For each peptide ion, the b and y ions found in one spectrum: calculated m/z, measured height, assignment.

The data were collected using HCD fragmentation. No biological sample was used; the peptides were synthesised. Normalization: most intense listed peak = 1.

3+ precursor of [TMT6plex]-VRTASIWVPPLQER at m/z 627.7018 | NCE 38
175.119(0.160) <y1>
243.174(0.020) <b2²⁺>
293.697(0.010) <b3²⁺>
304.162(0.020) <y2>
321.682(0.120) <y5²⁺>
370.208(0.510) <y6²⁺>
372.732(0.130) <b5²⁺>
429.274(0.200) <b6²⁺>
432.220(0.050) <y3>
485.340(0.010) <b2>
522.314(0.660) <b7²⁺>
545.304(0.060) <y4>
571.848(0.320) <b8²⁺>
620.374(0.030) <b9²⁺>
642.357(0.420) <y5>
739.410(1.000) <y6>
744.457(0.050) <b5>
838.478(0.090) <y7>
857.541(0.210) <b6>
1024.557(0.040) <y8>
1043.620(0.140) <b7>
1142.688(0.050) <b8>

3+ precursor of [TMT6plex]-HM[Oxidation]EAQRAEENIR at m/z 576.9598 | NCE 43
175.119(1.000) <y1>
184.118(0.100) <b1²⁺>
257.636(0.120) <b2²⁺>
288.203(0.110) <y2>
322.157(0.140) <b3²⁺>
357.676(0.040) <b4²⁺>
366.188(0.020) <y6²⁺>
367.229(0.490) <b1>
402.246(0.280) <y3>
421.705(0.020) <b5²⁺>
444.238(0.040) <y7²⁺>
499.756(0.050) <b6²⁺>
508.268(0.040) <y8²⁺>
514.265(0.080) <b2>
531.289(0.310) <y4>
535.274(0.040) <b7²⁺>
543.786(0.500) <y9²⁺>
599.795(0.260) <b8²⁺>
608.307(0.150) <y10²⁺>
643.307(0.070) <b3>
660.331(0.200) <y5>
664.317(0.040) <b9²⁺>
681.825(0.020) <y11²⁺>
714.344(0.060) <b4>
721.338(0.060) <b10²⁺>
731.368(0.480) <y6>
998.504(0.050) <b6>
1069.541(0.050) <b7>
1198.584(0.040) <b8>

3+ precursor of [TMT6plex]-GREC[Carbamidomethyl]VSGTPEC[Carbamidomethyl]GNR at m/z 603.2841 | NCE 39
175.119(0.450) <y1>
222.150(0.130) <b2²⁺>
286.671(0.210) <b3²⁺>
289.162(0.040) <y2>
346.183(0.140) <y3>
366.658(0.550) <y6²⁺>
416.221(0.090) <b5²⁺>
417.182(0.060) <y7²⁺>
443.293(0.010) <b2>
459.737(0.160) <b6²⁺>
488.248(0.260) <b7²⁺>
506.214(0.670) <y4>
538.771(0.850) <b8²⁺>
572.335(0.140) <b3>
587.298(0.060) <b9²⁺>
635.257(0.230) <y5>
651.819(0.720) <b10²⁺>
731.834(0.120) <b11²⁺>
732.309(1.000) <y6>
760.345(0.120) <b12²⁺>
761.330(0.040) <y13²⁺>
817.367(0.230) <b13²⁺>
831.434(0.020) <b5>
833.357(0.080) <y7>
890.378(0.200) <y8>
975.488(0.040) <b7>
977.411(0.270) <y9>
1236.510(0.030) <y11>
1302.631(0.010) <b10>
1365.552(0.010) <y12>

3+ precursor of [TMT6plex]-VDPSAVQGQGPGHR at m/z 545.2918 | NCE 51
175.119(0.240) <y1>
185.103(0.010) <y3²⁺>
233.630(0.020) <y4²⁺>
312.178(0.040) <y2>
329.239(0.220) <b1>
369.199(0.060) <y3>
444.266(1.000) <b2>
466.252(0.070) <y4>
523.274(0.090) <y5>
541.318(0.080) <b3>
628.350(0.270) <b4>
651.332(0.010) <y6>
699.387(0.160) <b5>
708.354(0.090) <y7>
798.456(0.010) <b6>
836.412(0.030) <y8>

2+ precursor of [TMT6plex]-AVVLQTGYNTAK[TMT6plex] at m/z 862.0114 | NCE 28
301.207(0.530) <b1>
376.276(0.490) <y1>
400.276(0.920) <b2>
447.313(0.230) <y2>
499.344(1.000) <b3>
548.361(0.170) <y3>
556.301(0.010) <y8²⁺>
612.428(0.580) <b4>
612.843(0.010) <y9²⁺>
662.403(0.200) <y4>
711.911(0.020) <y11²⁺>
740.487(0.440) <b5>
825.467(0.120) <y5>
841.534(0.250) <b6>
882.488(0.350) <y6>
898.556(0.090) <b7>
983.536(0.360) <y7>
1061.619(0.070) <b8>
1111.594(0.270) <y8>
1175.662(0.040) <b9>
1224.679(0.270) <y9>
1276.710(0.040) <b10>
1323.747(0.170) <y10>
1347.747(0.040) <b11>
1422.815(0.070) <y11>